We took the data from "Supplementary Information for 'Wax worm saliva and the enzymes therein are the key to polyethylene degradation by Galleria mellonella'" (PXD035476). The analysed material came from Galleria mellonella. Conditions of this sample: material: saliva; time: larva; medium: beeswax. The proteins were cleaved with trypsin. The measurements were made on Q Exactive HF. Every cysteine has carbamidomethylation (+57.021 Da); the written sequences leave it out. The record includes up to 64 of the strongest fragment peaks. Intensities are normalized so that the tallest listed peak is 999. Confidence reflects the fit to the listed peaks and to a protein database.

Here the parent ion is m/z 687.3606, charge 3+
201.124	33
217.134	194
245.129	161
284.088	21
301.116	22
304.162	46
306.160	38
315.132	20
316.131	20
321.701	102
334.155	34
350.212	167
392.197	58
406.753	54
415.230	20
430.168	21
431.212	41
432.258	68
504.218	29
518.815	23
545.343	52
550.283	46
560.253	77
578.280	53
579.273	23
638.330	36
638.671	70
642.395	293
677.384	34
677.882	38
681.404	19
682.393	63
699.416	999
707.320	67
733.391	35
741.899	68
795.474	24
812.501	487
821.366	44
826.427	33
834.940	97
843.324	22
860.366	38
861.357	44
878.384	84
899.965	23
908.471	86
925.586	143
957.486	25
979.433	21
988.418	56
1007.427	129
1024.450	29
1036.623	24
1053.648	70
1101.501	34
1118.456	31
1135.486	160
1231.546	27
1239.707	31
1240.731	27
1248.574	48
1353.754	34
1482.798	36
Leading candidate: FPFWENGEQLIGPLKER, probability 95%; else PFFWENGEQLIGPLKER, probability 5%
Calculated monoisotopic mass: 2059.0527 Da; Precursor error: +3.5 ppm; Backbone bonds with an ion: 14 of 16; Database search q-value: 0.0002; Protein's organism: Galleria mellonella; Order not fixed by the main ion series: F1-P2, E16-R17
Peaks accounted for (best match):
201.124	33 <?>
217.134	194 <a(2)>
245.129	161 <b(2)>
284.088	21 <?>
301.116	22 <ENG internal>
304.162	46 <y(2)>
306.160	38 <FW-CO internal>
315.132	20 <GEQ internal>
316.131	20 <WE internal>
321.701	102 <y(5)(2+)>
334.155	34 <FW internal>
350.212	167 <y(6)(2+)>
392.197	58 <b(3)>
406.753	54 <y(7)(2+)>
415.230	20 <y(3)-NH3>
430.168	21 <?>
431.212	41 <PFW internal>
432.258	68 <y(3)>
504.218	29 <?>
518.815	23 <y(9)-NH3(2+)>
545.343	52 <y(4)>
550.283	46 <a(4)>
560.253	77 <PFWE internal>
578.280	53 <b(4)>
579.273	23 <?>
638.330	36 <?>
638.671	70 <?>
642.395	293 <y(5)>
677.384	34 <y(12)(2+)>
677.882	38 <y(12)(2+) M+1>
681.404	19 <y(6)-H2O>
682.393	63 <y(6)-NH3>
699.416	999 <y(6)>
707.320	67 <b(5)>
733.391	35 <y(13)-NH3(2+)>
741.899	68 <y(13)(2+)>
795.474	24 <y(7)-NH3>
812.501	487 <y(7)>
821.366	44 <b(6)>
826.427	33 <y(14)-NH3(2+)>
834.940	97 <y(14)(2+)>
843.324	22 <?>
860.366	38 <?>
861.357	44 <b(7)-NH3>
878.384	84 <b(7)>
899.965	23 <y(15)-NH3(2+)>
908.471	86 <y(15)(2+)>
925.586	143 <y(8)>
957.486	25 <?>
979.433	21 <a(8)>
988.418	56 <?>
1007.427	129 <b(8)>
1024.450	29 <?>
1036.623	24 <y(9)-NH3>
1053.648	70 <y(9)>
1101.501	34 <?>
1118.456	31 <b(9)-NH3>
1135.486	160 <b(9)>
1231.546	27 <b(10)-NH3>
1239.707	31 <y(11)>
1240.731	27 <?>
1248.574	48 <b(10)>
1353.754	34 <y(12)>
1482.798	36 <y(13)>